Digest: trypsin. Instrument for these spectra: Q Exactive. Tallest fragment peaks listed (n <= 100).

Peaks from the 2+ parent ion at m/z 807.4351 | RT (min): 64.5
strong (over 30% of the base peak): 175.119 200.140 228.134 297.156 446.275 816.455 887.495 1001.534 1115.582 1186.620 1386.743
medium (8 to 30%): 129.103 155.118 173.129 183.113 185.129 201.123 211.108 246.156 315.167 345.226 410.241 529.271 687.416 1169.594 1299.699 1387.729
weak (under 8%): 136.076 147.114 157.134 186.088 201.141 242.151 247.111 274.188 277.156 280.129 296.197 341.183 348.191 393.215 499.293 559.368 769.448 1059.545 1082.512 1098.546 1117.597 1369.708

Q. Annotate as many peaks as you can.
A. y1 (175.119) | y2 (274.188) | y3 (345.226) | y4 (446.275) | y6 (687.416) | y7 (816.455) | y8 (887.495) | y9 (1001.534) | y10 (1115.582) | y11 (1186.620) | y12 (1299.699) | y13 (1386.743) | b2 (228.134) | b3 (315.167) | b5 (499.293) | y10-NH3 (1098.546) | y11-NH3 (1169.594) | y13-NH3 (1369.708) | b2-NH3 (211.108) | b3-H2O (297.156) | b4-H2O (410.241) | a2 (200.140) | int(LA-CO) (157.134) | int(LS-CO) (173.129) | int(LS-H2O) (183.113) | int(LA) (185.129) | int(AN) (186.088) | int(LS) (201.123) | int(QI) (242.151) | a2 isotope (201.141)

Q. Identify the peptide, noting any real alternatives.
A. NLSLANNAEQITAVR [very strong]

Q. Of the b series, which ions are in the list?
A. b2, b3 and b5.

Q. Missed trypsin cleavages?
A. No missed sites.

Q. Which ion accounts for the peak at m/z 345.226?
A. It is y3 at m/z 345.226: the last 3 residues (AVR), charge 1+.